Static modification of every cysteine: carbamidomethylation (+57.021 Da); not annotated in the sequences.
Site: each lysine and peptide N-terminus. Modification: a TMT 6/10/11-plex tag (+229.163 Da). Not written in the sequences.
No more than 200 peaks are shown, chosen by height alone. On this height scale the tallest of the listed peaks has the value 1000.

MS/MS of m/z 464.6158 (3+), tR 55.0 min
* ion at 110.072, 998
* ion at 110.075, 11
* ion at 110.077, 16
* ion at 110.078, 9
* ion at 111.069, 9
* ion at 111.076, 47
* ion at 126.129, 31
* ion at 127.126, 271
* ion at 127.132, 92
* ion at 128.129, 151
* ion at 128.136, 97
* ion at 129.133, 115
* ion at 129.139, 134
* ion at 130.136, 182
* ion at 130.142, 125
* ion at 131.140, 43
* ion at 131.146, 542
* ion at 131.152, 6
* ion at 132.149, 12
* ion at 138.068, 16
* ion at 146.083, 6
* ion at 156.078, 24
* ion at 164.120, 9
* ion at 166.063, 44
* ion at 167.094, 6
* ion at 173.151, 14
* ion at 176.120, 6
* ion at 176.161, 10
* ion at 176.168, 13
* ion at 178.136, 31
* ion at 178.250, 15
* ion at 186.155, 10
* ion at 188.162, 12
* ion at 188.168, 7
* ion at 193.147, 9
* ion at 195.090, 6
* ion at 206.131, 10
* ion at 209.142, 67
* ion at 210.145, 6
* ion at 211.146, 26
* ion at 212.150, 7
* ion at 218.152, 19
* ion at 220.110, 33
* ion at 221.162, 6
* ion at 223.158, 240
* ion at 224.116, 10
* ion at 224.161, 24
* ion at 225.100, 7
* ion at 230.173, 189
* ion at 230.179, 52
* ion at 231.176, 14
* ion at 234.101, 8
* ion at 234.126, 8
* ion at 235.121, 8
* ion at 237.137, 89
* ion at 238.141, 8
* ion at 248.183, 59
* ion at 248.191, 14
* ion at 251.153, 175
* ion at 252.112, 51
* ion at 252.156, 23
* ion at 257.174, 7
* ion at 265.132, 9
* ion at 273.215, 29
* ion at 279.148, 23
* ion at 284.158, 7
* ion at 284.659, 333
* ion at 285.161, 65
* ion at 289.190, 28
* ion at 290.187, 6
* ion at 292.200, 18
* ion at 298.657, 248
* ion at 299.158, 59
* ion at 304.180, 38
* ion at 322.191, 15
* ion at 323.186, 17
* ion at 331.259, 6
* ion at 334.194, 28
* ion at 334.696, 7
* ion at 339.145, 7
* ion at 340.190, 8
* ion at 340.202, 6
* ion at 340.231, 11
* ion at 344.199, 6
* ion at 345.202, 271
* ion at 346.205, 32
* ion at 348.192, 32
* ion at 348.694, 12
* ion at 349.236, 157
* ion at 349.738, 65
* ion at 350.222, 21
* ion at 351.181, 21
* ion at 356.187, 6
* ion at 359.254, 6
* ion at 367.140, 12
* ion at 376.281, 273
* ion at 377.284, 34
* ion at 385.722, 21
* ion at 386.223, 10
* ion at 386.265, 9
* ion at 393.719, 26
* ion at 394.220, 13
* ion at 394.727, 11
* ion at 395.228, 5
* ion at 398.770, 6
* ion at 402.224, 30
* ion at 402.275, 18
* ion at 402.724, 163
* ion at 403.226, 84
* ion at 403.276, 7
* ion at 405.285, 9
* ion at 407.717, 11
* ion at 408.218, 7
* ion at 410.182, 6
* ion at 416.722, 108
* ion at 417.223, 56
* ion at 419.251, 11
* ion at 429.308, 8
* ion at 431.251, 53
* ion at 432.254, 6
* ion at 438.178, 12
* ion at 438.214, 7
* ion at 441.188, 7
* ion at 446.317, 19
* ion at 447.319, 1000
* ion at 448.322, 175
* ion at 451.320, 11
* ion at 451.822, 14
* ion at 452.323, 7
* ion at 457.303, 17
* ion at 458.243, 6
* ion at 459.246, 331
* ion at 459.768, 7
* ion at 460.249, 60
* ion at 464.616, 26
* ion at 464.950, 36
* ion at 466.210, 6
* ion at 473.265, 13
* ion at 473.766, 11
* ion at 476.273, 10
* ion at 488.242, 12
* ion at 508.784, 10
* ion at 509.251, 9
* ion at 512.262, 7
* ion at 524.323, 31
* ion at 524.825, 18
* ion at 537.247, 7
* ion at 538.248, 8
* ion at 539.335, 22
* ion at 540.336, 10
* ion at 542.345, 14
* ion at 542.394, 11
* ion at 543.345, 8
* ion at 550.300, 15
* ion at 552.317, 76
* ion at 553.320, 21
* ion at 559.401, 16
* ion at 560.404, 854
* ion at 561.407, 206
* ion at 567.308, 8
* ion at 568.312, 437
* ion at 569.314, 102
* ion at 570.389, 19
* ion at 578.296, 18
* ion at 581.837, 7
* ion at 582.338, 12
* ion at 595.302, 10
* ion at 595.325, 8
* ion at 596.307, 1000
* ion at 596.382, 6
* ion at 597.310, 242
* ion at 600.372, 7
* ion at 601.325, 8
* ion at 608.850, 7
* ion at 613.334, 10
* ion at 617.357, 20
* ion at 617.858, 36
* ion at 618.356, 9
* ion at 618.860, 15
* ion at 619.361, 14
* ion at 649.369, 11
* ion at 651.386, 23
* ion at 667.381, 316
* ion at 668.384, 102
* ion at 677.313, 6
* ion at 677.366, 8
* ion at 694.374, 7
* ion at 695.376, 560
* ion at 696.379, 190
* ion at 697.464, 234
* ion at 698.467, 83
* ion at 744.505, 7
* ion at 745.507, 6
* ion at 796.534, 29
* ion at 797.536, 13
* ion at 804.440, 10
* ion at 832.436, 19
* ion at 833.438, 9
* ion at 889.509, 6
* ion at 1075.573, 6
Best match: N(+0.98)GGHVHLAK (firm, 99%)
Formula: C56[13C]8H104N16[15N]2O16; Calculated monoisotopic mass: 1390.8087 Da; Error: +12.1 ppm; Bonds covered: 8 of 8; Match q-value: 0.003; From protein: Iron-sulfur cluster binding protein (Dhaf_3260, B8G1M6); Position in protein: 79-87
Fragment matches: 110.072 is imm(H) | 126.129 is reporter | 127.126 is reporter | 127.132 is reporter | 128.129 is reporter | 128.136 is reporter | 129.133 is reporter | 129.139 is reporter | 130.136 is reporter | 130.142 is reporter | 131.140 is reporter | 131.146 is reporter | 131.152 is reporter | 132.149 is reporter isotope | 167.094 is internal-GH-CO | 195.090 is internal-GH | 209.142 is internal-HV-CO | 210.145 is internal-HV-CO isotope | 223.158 is internal-HL-CO | 224.161 is internal-HL-CO isotope | 230.173 is whole tag | 231.176 is whole tag isotope | 237.137 is internal-HV | 238.141 is internal-HV isotope | 251.153 is internal-HL | 252.112 is internal-GGH | 252.156 is internal-HL isotope | 298.657 is b4++ | 299.158 is b4++ isotope | 322.191 is internal-HLA | 345.202 is b1 | 346.205 is b1 isotope | 348.192 is b5++ | 348.694 is b5++ isotope | 349.236 is y4++ | 349.738 is y4++ isotope | 350.222 is internal-VHL | 351.181 is internal-GGHV | 359.254 is y1-NH3 | 376.281 is y1 | 377.284 is y1 isotope | 398.770 is y5++ | 402.224 is b2 | 407.717 is b6-H2O++ | 408.218 is b6-H2O++ isotope | 416.722 is b6++ | 417.223 is b6++ isotope | 429.308 is y2-H2O | 431.251 is a3 | 432.254 is a3 isotope | 447.319 is y2 | 448.322 is y2 isotope | 459.246 is b3 | 460.249 is b3 isotope | 464.616 is precursor+++ | 464.950 is precursor+++ isotope | 473.265 is b7++ | 473.766 is b7++ isotope | 508.784 is b8++ | 524.323 is y8++ | 524.825 is y8++ isotope | 542.394 is y3-H2O | 560.404 is y3 | 561.407 is y3 isotope | 568.312 is a4 | 569.314 is a4 isotope | 578.296 is b4-H2O | 596.307 is b4 | 597.310 is b4 isotope | 667.381 is a5 | 668.384 is a5 isotope | 677.366 is b5-H2O | 695.376 is b5 | 696.379 is b5 isotope | 697.464 is y4 | 698.467 is y4 isotope | 796.534 is y5 | 797.536 is y5 isotope | 804.440 is a6 | 832.436 is b6 | 833.438 is b6 isotope

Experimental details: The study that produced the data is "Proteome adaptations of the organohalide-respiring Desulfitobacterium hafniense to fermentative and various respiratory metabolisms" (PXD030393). Taxonomy: Desulfitobacterium hafniense DCB-2. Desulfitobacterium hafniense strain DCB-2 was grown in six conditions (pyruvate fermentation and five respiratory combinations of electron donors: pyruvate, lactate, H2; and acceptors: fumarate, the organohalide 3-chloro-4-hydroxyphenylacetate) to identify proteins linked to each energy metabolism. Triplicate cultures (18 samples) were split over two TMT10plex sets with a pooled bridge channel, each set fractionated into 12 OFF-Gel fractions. Sample details: strain: DCB-2; material: cells; extract: OFF-Gel peptide fraction; fraction: 10. The sample was digested using trypsin. Fragment spectra were generated by HCD and measured on Orbitrap Fusion Lumos.